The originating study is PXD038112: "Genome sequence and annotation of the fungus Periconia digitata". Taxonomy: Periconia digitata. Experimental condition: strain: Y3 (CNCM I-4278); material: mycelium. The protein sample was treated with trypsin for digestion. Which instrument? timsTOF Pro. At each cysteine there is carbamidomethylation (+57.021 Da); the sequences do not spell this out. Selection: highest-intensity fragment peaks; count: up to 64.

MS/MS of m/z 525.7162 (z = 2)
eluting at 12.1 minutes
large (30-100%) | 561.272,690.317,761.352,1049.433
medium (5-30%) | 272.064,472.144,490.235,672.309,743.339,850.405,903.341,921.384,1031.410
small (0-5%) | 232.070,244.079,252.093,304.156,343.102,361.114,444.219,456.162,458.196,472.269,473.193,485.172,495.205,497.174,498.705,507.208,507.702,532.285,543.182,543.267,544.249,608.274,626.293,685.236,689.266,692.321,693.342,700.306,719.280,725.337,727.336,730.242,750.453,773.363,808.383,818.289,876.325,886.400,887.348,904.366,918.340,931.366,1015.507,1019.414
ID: ECAEAWER
Match confidence: near certain, 99%
Runners-up: -
PTMs: only the fixed ones
Matched intensity: 73%
Taxon: Periconia digitata
Observed mass: 1049.418 Da
Peak identities: 272.064 b2-H2O, 304.156 y2, 343.102 b3-H2O, 361.114 b3, 458.196 internal AEAW, 472.144 b4-H2O, 490.235 y3, 543.182 b5-H2O, 543.267 y4-H2O, 544.249 y4-NH3, 561.272 y4, 672.309 y5-H2O, 690.317 y5, 743.339 y6-H2O, 761.352 y6, 876.325 b7, 904.366 y7-NH3, 921.384 y7